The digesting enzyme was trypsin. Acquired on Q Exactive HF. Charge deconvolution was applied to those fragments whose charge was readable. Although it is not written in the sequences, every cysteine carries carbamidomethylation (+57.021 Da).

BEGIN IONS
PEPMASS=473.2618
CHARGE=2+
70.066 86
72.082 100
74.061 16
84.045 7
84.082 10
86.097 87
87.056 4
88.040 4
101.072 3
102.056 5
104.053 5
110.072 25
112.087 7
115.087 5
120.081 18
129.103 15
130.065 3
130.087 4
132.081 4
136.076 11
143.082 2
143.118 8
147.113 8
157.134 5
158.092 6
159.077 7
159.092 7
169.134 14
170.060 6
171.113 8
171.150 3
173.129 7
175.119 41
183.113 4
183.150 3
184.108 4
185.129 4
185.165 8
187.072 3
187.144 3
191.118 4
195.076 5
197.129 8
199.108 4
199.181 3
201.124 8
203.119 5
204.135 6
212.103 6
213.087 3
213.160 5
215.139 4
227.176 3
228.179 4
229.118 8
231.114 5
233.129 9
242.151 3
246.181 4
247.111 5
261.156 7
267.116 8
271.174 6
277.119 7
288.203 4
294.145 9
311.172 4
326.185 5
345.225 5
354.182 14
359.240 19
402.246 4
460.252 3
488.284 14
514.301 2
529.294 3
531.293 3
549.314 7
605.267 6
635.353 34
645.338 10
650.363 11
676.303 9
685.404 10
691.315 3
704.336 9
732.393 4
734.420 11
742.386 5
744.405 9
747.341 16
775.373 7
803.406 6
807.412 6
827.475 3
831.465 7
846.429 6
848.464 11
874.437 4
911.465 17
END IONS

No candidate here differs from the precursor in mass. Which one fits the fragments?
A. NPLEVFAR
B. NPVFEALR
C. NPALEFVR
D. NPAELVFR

NPVFEALR, labeled B. Count of matched b and y ions: 5 for A, 8 for B, 4 for C and 4 for D.

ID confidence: 99%
Ions assigned: imm(P) at 70.07; imm(V) at 72.08; imm(E-H2O) at 84.05; imm(L/I) at 86.10; a1 at 87.06; imm(E) at 102.06; imm(R-NH3) at 112.09; imm(F) at 120.08; int(AL-CO) at 157.13; y1-NH3 at 158.09; int(PV-CO) at 169.13; y1 at 175.12; a2 at 184.11; int(AL) at 185.13; b2-NH3 at 195.08; int(PV) at 197.13; b2 at 212.10; y2-NH3 at 271.17; int(FE) at 277.12; y2 at 288.20; b3-NH3 at 294.15; b3 at 311.17; y3 at 359.24; y4 at 488.28; y5 at 635.35; y6 at 734.42